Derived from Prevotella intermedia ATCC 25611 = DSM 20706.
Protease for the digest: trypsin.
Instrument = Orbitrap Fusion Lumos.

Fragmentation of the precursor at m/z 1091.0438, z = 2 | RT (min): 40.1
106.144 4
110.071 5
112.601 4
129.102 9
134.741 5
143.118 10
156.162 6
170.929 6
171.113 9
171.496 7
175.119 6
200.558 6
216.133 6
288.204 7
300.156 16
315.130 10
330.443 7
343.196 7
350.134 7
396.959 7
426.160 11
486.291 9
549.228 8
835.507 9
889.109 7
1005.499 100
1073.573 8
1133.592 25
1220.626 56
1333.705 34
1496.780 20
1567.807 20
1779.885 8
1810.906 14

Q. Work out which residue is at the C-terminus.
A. R = arginine.

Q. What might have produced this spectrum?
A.
1. GIEAGADAYLSKPFNTEELR [confident]

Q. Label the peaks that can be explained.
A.
- a2, 143.118
- b2, 171.113
- y1, 175.119
- internal-SK, 216.133
- y2, 288.204
- b3, 300.156
- internal-AGAD, 315.130
- internal-DAY, 350.134
- y8, 1005.499
- y9, 1133.592
- y10, 1220.626
- y11, 1333.705
- y12, 1496.780
- y13, 1567.807
- y16, 1810.906

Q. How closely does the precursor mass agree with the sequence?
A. By calculation the m/z is 1091.0448, which means an error of -0.9 ppm.